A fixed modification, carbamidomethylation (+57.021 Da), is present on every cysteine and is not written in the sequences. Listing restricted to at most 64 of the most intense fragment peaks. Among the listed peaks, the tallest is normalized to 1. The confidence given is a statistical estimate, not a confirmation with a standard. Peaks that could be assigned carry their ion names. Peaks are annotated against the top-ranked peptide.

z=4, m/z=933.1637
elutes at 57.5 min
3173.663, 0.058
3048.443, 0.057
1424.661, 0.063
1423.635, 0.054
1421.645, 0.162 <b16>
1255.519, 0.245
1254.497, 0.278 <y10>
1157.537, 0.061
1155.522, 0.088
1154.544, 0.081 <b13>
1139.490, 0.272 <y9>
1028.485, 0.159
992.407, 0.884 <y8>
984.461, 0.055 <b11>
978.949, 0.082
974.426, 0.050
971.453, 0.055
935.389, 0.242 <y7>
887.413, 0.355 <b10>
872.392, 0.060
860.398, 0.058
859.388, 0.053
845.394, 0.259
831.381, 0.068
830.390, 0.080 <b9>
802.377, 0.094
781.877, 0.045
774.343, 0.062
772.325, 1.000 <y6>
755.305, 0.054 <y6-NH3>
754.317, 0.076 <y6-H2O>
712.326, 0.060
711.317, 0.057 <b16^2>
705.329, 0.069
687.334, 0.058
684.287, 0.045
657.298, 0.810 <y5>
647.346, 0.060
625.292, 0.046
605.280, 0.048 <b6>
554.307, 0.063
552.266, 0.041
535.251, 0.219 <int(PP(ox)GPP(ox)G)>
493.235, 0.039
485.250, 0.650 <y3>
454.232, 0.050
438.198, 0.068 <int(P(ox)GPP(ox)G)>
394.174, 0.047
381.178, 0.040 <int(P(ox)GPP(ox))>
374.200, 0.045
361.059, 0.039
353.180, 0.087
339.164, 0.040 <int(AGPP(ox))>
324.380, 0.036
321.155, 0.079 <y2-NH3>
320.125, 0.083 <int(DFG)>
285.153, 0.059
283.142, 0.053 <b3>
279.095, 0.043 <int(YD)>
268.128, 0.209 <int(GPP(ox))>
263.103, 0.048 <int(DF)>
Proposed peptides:
* GPQGHQGPAGPP(ox)GPP(ox)GP(ox)P(ox)GPPGVSGGGYDFGYDGDFYR: 15%
* GPQGHQGPAGPP(ox)GP(ox)PGPP(ox)GPP(ox)GVSGGGYDFGYDGDFYR: 15%
* none of these: 70%
Localization is not certain.
Observed mass: 3728.626 Da

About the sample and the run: Sample: Homo sapiens. Conditions of this sample: material: skin, inner arm (sun-protected); extract: insoluble ECM fraction (CNBr digest). Protein digestion was performed with trypsin. Fragmentation: HCD; instrument: LTQ Orbitrap Velos.